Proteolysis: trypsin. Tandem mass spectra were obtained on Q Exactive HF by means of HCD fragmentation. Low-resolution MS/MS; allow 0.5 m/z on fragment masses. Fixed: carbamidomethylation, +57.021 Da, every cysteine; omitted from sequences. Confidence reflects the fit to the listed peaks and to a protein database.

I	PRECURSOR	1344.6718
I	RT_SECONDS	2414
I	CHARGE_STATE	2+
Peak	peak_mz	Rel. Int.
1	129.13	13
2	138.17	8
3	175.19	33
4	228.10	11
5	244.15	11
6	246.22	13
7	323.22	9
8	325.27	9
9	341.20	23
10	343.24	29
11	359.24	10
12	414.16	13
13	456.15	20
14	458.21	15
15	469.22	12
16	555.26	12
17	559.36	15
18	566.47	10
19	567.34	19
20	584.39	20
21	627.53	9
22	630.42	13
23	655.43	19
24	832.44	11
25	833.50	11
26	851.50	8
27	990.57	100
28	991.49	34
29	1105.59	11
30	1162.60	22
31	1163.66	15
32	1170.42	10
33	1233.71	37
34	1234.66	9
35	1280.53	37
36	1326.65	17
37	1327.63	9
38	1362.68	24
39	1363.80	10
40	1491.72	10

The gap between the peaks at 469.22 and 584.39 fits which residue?
The interval measures 115.17 and matches aspartate (D), residue mass 115.03.

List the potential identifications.
KLVQDVANNTNEEAGDGTTTATVLAR (0.99)

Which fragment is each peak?
y1 = 175.19, y2-H2O = 228.10, y2 = 246.22, b3-H2O = 323.22, b3 or y3-H2O = 341.20, y3 = 359.24, y4 = 458.21, b4 = 469.22, y5 = 559.36, b5-H2O = 566.47, b5-NH3 = 567.34, b5 = 584.39, y6 = 630.42, a6 = 655.43, y8 = 832.44, b8-NH3 = 851.50, y10 = 990.57, y10 iso1 = 991.49, y11 = 1105.59, y12 = 1162.60, y12 iso1 = 1163.66, y13 = 1233.71, y13 iso1 = 1234.66, y25++ = 1280.53, b12 = 1326.65, b12 iso1 = 1327.63, y14 = 1362.68, y14 iso1 = 1363.80, y15 = 1491.72

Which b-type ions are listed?
b4, b5 and b12.

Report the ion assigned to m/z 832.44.
That's y8 at m/z 832.44, in other words the last 8 residues (TTATVLAR), charge 1+.